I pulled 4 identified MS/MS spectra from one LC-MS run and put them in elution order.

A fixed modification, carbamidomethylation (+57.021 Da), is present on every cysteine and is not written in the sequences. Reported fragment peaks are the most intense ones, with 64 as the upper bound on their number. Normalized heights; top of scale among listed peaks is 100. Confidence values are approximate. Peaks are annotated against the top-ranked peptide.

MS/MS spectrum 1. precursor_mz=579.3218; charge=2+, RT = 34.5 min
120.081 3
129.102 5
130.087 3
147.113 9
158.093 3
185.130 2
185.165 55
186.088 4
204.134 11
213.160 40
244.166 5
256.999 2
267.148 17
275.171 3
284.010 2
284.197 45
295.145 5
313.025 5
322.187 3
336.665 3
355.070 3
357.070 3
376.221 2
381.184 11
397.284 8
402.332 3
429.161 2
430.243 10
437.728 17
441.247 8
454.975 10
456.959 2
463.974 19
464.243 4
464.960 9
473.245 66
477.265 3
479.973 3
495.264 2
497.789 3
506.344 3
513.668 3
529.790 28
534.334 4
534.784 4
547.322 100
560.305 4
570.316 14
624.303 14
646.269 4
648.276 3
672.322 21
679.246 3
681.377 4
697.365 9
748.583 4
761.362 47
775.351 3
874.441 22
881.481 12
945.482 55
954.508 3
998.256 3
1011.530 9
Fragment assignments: 547.322 -> parent-CH4SO++; 473.245 -> y9++; 945.482 -> y9; 185.165 -> a2; 761.362 -> y7; 284.197 -> b3; 213.160 -> b2; 529.790 -> y10++; 874.441 -> y8; 437.728 -> y8++; 624.303 -> y6; 570.316 -> parent-H2O++; 881.481 -> y9-CH4SO; 204.134 -> y2; 381.184 -> y7++; 697.365 -> y7-CH4SO; 147.113 -> y1; 1011.530 -> b10; 441.247 -> y9-CH4SO++; 397.284 -> b4; 129.102 -> y1-H2O; 681.377 -> b6; 560.305 -> y6-CH4SO; 464.243 -> y9-H2O++; 275.171 -> y3; 954.508 -> b9; 497.789 -> y10-CH4SO++; 130.087 -> y1-NH3; 477.265 -> y5; 322.187 -> int(ALH); 376.221 -> y4; 185.130 -> int(IA)
Top hit: VIALHM(ox)TTAGK (prob. 0.99)
Modifications: oxidation on M6
Error: +1.4 ppm
Taxon: Homo sapiens

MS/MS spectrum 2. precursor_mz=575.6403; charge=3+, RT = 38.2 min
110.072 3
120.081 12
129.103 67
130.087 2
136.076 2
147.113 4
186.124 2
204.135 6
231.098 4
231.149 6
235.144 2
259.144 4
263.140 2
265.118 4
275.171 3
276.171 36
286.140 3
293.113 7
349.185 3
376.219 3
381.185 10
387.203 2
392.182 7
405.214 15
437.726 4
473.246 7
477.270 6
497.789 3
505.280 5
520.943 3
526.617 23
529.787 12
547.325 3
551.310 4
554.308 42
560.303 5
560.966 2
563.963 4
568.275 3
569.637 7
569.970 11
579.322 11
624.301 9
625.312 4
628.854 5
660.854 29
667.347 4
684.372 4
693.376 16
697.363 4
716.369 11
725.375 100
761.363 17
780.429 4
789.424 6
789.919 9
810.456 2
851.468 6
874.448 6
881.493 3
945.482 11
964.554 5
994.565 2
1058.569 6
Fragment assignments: 725.375 -> y13++; 129.103 -> y1-H2O; 554.308 -> parent-CH4SO+++; 276.171 -> b2; 660.854 -> y12++; 526.617 -> y14+++; 761.363 -> y7; 693.376 -> y13-CH4SO++; 405.214 -> b3; 120.081 -> immonium F; 529.787 -> y10++; 579.322 -> y11++; 716.369 -> y13-H2O++; 945.482 -> y9; 569.970 -> parent-NH3+++; 381.185 -> y7++; 624.301 -> y6; 789.919 -> y14++ isotope; 569.637 -> parent-H2O+++; 293.113 -> int(EY); 392.182 -> int(EYV); 473.246 -> y9++; 851.468 -> b7; 1058.569 -> y10; 789.424 -> y14++; 874.448 -> y8; 204.135 -> y2; 477.270 -> y5; 560.303 -> y6-CH4SO; 628.854 -> y12-CH4SO++; 964.554 -> b8; 667.347 -> b5; 697.363 -> y7-CH4SO; 780.429 -> b6; 147.113 -> y1; 265.118 -> int(EY-CO); 259.144 -> b2-NH3; 551.310 -> b9++; 437.726 -> y8++; 110.072 -> immonium H; 376.219 -> y4; 497.789 -> y10-CH4SO++; 568.275 -> b4; 275.171 -> y3; 547.325 -> y11-CH4SO++; 349.185 -> y7-CH4SO++; 136.076 -> immonium Y; 186.124 -> y2-H2O; 263.140 -> int(YV); 387.203 -> b3-H2O; 235.144 -> int(YV-CO); 994.565 -> y10-CH4SO; 130.087 -> y1-NH3
Top hit: FKEYVIALHM(ox)TTAGK (prob. 0.99)
Modifications: oxidation on M10
Error: +1.4 ppm
Taxon: Homo sapiens

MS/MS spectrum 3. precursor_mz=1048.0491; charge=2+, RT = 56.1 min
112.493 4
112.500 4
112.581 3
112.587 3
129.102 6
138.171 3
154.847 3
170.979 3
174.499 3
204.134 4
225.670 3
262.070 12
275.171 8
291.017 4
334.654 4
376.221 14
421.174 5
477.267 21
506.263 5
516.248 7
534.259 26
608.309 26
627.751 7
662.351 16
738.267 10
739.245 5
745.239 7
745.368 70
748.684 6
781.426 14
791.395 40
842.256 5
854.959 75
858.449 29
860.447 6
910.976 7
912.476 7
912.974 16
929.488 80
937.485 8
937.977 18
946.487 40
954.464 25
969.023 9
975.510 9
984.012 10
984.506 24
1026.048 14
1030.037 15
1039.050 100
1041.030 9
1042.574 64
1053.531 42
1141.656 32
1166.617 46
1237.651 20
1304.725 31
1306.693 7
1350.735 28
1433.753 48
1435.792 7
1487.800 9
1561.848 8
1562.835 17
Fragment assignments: 1039.050 -> parent-H2O++; 929.488 -> y9; 854.959 -> y15++; 745.368 -> y7; 1042.574 -> y10; 1433.753 -> y13; 1166.617 -> b10; 1053.531 -> b9; 791.395 -> b7; 946.487 -> b17++; 1141.656 -> y11; 1304.725 -> y12; 858.449 -> y8; 1350.735 -> b12; 534.259 -> b5; 608.309 -> y6; 954.464 -> b8; 477.267 -> y5; 1237.651 -> b11; 937.977 -> b17-NH3++; 662.351 -> b6; 781.426 -> y14++; 376.221 -> y4; 1487.800 -> b13; 969.023 -> y17++; 275.171 -> y3; 937.485 -> b17-H2O++; 1561.848 -> y14; 910.976 -> b16++; 516.248 -> b5-H2O; 912.476 -> y16++; 860.447 -> b15++; 129.102 -> y1-H2O; 506.263 -> a5; 204.134 -> y2
Top hit: GTLDFKEYVIALHMTTAGK (prob. 0.99)
Modifications: none
Error: +0.8 ppm
Taxon: Homo sapiens

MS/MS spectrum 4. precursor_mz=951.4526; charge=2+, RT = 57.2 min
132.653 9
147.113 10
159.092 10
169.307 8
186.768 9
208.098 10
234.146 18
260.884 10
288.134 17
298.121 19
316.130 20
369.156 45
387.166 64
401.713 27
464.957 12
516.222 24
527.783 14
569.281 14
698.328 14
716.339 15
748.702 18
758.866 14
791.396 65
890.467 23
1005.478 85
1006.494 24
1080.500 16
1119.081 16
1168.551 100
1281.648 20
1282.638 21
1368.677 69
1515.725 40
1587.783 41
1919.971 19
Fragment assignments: 1168.551 -> y11; 1005.478 -> y10; 1368.677 -> y13; 791.396 -> y8; 387.166 -> b3; 369.156 -> b3-H2O; 1515.725 -> y14; 516.222 -> b4-H2O; 890.467 -> y9; 1281.648 -> y12; 316.130 -> b2; 298.121 -> b2-H2O; 234.146 -> y2; 288.134 -> a2; 716.339 -> b6-H2O; 159.092 -> immonium W; 147.113 -> y1
Top hit: EWAFSLYDVDGNGTISK (prob. 0.99)
Modifications: none
Error: +3.3 ppm
Taxon: Homo sapiens

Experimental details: The sample analysed here came from Homo sapiens. These are HCD spectra.